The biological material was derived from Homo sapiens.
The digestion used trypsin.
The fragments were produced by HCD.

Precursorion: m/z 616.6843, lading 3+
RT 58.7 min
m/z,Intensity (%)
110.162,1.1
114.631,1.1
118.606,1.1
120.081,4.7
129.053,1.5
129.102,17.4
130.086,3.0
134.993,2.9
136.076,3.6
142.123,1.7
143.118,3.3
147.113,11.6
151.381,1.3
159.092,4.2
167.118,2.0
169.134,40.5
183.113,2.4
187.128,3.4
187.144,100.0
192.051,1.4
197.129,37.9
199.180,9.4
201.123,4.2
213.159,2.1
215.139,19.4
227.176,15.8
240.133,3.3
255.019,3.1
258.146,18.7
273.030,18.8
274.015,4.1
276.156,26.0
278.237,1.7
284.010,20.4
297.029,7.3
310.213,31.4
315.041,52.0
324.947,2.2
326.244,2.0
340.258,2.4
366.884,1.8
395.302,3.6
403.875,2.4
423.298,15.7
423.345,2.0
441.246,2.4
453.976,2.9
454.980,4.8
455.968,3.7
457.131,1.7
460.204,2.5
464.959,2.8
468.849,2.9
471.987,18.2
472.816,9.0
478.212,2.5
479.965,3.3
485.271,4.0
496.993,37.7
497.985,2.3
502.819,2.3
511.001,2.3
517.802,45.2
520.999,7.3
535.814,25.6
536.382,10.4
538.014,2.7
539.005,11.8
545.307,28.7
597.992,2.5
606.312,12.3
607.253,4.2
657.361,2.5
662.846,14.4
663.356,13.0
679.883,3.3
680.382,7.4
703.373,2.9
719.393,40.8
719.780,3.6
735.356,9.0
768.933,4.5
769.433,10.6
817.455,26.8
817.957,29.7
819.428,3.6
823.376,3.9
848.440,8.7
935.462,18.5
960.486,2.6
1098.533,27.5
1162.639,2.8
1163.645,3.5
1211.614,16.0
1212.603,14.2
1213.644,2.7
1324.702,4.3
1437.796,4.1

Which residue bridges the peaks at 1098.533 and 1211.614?
Difference 113.081, in line with leucine or isoleucine (L/I) (residue mass 113.084).

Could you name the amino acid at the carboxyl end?
Lysine (K)

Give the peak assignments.
147.11 y1; 276.16 y2; 478.21 y4; 607.25 y5; 735.36 y6; 848.44 y7; 935.46 y8; 1098.53 y9; 1211.61 y10; 606.31 y10++; 1324.70 y11; 662.85 y11++; 1437.80 y12; 719.39 y12++; 768.93 y13++; 817.46 y14++; 545.31 y14+++; 215.14 b2; 129.10 y1-H2O; 130.09 y1-NH3; 258.15 y2-H2O; 460.20 y4-H2O; 197.13 b2-H2O; 187.14 a2; 310.21 int. LPV; 326.24 int. VLL; 340.26 int. LLL; 423.30 int. LPVL; 536.38 int. PVLLL; 136.08 imm(Y); 817.96 y14++ M+1

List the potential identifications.
TLPVLLLYSIKESDEK
Chance of being right: 0.99